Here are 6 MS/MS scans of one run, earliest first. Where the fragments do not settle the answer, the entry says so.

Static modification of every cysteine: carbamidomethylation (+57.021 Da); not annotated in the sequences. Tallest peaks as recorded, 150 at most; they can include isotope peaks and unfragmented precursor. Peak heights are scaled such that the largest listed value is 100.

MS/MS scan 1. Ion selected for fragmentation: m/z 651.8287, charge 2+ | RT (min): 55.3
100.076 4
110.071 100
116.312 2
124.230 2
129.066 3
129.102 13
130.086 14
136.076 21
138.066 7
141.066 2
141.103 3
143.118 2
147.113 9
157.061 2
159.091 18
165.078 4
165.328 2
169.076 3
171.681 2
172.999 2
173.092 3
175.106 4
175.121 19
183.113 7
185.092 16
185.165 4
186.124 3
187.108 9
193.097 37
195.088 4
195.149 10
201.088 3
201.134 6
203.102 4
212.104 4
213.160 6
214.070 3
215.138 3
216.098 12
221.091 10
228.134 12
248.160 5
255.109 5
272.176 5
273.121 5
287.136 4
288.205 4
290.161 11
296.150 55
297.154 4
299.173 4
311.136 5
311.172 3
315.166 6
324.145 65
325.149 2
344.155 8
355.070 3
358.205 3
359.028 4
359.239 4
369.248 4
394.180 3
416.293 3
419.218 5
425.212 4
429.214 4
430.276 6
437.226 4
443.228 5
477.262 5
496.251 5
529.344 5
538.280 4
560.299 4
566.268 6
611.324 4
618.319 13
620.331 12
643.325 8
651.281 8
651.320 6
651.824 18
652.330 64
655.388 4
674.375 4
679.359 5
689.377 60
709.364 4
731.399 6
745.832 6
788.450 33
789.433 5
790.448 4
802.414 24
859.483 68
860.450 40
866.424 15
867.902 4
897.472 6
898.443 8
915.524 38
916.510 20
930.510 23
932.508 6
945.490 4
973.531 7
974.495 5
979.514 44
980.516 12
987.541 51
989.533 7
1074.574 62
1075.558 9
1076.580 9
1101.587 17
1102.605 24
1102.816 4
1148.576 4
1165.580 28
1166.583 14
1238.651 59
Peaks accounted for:
y1 +K: 147.11
y2 +T: 248.16
y4 +QT: 477.26
y7 +ELM(+15.99): 866.42
y8 +I: 979.51
y9 +W: 1165.58
b2 +HW: 324.15
b3 +I: 437.23
b4 +E: 566.27
b5 +L: 679.36
y1-H2O: 129.10
y1-NH3: 130.09
y5-CH4SO: 560.30
y7-NH3++: 425.21
y9-CH4SO: 1101.59
y9-NH3: 1148.58
b3-H2O: 419.22
a2: 296.15
prec-NH3++: 643.33
prec++: 651.82
internal-WIE: 429.21
imm H: 110.07
imm W: 159.09
a2 isotope: 297.15
b2 isotope: 325.15
y8 isotope: 980.52
y9 isotope: 1166.58
Top hit: HWIELM(+15.99)QTTK
How sure: confident
Formula: C58H91N15O17S
Calculated mass: 1301.6438 Da
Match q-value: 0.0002
Protein: Male fertility factor kl5 (kl-5, Q5LJN5)
Residues: 1458-1467

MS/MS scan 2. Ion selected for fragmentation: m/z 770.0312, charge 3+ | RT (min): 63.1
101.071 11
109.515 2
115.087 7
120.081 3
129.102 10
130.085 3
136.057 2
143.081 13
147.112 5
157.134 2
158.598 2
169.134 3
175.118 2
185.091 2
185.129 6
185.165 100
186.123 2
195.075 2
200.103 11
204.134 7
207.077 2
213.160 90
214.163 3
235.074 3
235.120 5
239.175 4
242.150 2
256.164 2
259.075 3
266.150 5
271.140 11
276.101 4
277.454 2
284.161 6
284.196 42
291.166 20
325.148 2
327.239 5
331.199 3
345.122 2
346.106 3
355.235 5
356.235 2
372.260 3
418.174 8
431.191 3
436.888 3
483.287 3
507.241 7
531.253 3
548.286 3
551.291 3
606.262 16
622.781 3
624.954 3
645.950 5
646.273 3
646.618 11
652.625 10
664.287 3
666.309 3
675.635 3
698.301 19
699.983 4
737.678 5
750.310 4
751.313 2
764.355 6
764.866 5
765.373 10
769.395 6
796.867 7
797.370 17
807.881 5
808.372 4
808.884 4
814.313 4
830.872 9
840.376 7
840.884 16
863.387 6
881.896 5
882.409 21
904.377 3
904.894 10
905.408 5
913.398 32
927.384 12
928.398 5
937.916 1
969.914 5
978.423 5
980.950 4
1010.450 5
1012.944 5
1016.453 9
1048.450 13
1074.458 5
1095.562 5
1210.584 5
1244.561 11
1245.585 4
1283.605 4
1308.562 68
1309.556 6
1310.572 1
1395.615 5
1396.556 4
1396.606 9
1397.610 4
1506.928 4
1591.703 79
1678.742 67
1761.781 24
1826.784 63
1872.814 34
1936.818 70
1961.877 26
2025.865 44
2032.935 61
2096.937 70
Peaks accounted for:
y1 +K: 147.11
y2 +G: 204.13
y3 +S: 291.17
y5 +SE: 507.24
y7 +CM(+15.99): 814.31
y8 +L: 927.38
y9 +F: 1074.46
y10++ +H: 606.26
y11 +P: 1308.56
y12 +S: 1395.62
y12++: 698.30
y14 +PV: 1591.70
y15 +S: 1678.74
y16++ +M(+15.99): 913.40
y18++ +AQ: 1012.94
y18+++: 675.64
y19++ +A: 1048.45
b2 +VL: 213.16
b3 +A: 284.20
b4 +A: 355.24
b5 +Q: 483.29
y1-H2O: 129.10
y1-NH3: 130.09
y2-H2O: 186.12
y7-CH4SO: 750.31
y8-CH4SO: 863.39
y11-NH3++: 646.27
y12-CH4SO++: 666.31
y15-H2O++: 830.87
y16-CH4SO: 1761.78
y16-H2O++: 904.38
y16-NH3++: 904.89
y17-NH3: 1936.82
y18-CH4SO++: 980.95
b8-NH3: 797.37
a2: 185.17
a4: 327.24
prec-NH3+++: 764.36
internal-AA-CO: 115.09
internal-AA: 143.08
internal-LA-CO: 157.13
internal-SP: 185.09
internal-LA: 185.13
internal-AQ: 200.10
internal-M(+15.99)S-CO: 207.08
internal-M(+15.99)S: 235.07
internal-PH: 235.12
internal-LAA: 256.16
internal-SPV-H2O: 266.15
internal-AAQ: 271.14
internal-QM(+15.99): 276.10
internal-SPV: 284.16
internal-AAQM(+15.99): 418.17
imm Q: 101.07
imm F: 120.08
b2 isotope: 214.16
b4 isotope: 356.24
y7-CH4SO isotope: 751.31
y11 isotope: 1309.56
Top hit: VLAAQM(+15.99)SPVSPHFLCM(+15.99)SESGK
How sure: confident
Formula: C98H158N26O32S3
Calculated mass: 2307.0698 Da
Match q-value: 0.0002
Protein: AT05261p (CG31652, Q58CJ1)
Residues: 373-393

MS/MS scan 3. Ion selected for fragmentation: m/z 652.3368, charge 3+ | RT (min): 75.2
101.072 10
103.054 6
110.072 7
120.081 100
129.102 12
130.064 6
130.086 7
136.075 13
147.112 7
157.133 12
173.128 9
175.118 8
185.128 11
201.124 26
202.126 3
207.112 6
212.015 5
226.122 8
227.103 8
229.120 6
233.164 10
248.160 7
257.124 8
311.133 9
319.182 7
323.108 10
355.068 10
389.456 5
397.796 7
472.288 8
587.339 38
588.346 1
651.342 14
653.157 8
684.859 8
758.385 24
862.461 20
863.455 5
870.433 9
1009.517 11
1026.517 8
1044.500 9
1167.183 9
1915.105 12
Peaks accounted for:
y1 +K: 147.11
y2 +T: 248.16
y5 +PEI: 587.34
y7 +FQ: 862.46
b2 +LA: 185.13
b7: 758.39
y1-H2O: 129.10
y1-NH3: 130.09
a2: 157.13
internal-PE: 227.10
imm Q: 101.07
imm F: 120.08
y5 isotope: 588.35
Top hit: LATNMVQTSFFQPEITK
How sure: fairly confident
Formula: C88H139N21O27S
Calculated mass: 1953.9870 Da
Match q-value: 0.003
Protein: Dynein heavy chain at 62B (Dhc62B, Q7KVA7)
Residues: 2291-2307

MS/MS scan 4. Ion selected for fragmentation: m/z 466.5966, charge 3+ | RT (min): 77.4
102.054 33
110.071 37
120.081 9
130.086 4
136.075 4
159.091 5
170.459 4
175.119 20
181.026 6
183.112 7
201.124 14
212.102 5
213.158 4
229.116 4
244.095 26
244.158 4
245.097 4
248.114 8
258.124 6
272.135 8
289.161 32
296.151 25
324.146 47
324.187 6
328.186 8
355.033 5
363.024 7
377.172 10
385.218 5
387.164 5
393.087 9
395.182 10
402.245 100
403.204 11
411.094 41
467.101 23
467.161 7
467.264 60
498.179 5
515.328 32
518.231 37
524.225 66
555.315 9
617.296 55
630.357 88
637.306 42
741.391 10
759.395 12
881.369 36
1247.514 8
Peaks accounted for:
y1 +R: 175.12
y2 +N: 289.16
y3 +N: 403.20
y4 +D: 518.23
y5 +V: 617.30
b5: 555.32
y2-NH3: 272.14
b3-NH3: 324.19
Top hit: QVLVDLLVDNNR
How sure: confident
Formula: C60H104N18O20
Calculated mass: 1396.7674 Da
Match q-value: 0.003
Protein: MIP05510p (CG12973, Q9VP43)
Residues: 972-983
Likely co-fragmented peptide: HWAEIEDLLNR [z=3] - b2 324.15, b3 395.18, y3 402.25, y4 515.33, b4 524.23, y5 630.36, b5 637.31, y6 759.40

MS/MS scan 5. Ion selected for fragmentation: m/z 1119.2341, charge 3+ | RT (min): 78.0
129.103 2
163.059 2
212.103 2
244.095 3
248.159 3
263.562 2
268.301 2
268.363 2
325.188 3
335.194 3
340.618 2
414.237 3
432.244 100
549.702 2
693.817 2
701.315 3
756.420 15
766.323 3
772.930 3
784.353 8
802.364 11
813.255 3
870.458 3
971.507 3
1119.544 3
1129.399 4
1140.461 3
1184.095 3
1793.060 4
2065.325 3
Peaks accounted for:
y2 +TK: 248.16
y3 +S: 335.19
y4 +P: 432.24
y7 +PNI: 756.42
y8 +N: 870.46
y9 +T: 971.51
b9: 701.32
b10 +T: 802.36
y1-H2O: 129.10
y4-H2O: 414.24
b10-H2O: 784.35
internal-NP: 212.10
internal-PNI: 325.19
Top hit: SGAGSAQAATPGLSQGIGLTVAQEMTTNPNIPSTK
How sure: tentative

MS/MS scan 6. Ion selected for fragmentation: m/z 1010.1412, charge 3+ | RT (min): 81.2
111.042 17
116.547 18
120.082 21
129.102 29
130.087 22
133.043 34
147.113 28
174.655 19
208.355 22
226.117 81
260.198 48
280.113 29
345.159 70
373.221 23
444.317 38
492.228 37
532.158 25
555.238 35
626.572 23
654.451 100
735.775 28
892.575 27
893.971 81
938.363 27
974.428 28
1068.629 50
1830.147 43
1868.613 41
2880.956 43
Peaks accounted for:
y1 +K: 147.11
y2 +L: 260.20
y4 +AL: 444.32
y6 +PI: 654.45
b3 +IAC: 345.16
b4 +F: 492.23
y1-H2O: 129.10
y1-NH3: 130.09
internal-PQVDD: 555.24
imm F: 120.08
imm C(cam): 133.04
Top hit: IACFIDDM(+15.99)NM(+15.99)PQVDDYGTQQPIALLK
How sure: fairly confident
Formula: C131H206N32O44S3
Calculated mass: 3027.4028 Da
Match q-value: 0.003
Protein: Dynein-1, subspecies f (Dhc98D, Q9VAV5)
Residues: 3074-3099

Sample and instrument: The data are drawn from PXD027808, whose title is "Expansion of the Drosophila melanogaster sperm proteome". Species of origin: Drosophila melanogaster. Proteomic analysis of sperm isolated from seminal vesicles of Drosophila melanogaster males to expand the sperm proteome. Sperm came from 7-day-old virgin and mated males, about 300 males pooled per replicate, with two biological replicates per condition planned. Experimental condition: strain: w1118; material: sperm from seminal vesicles; time: 7 days old; medium: cornmeal medium. enzyme=trypsin. Acquisition was done on Q Exactive.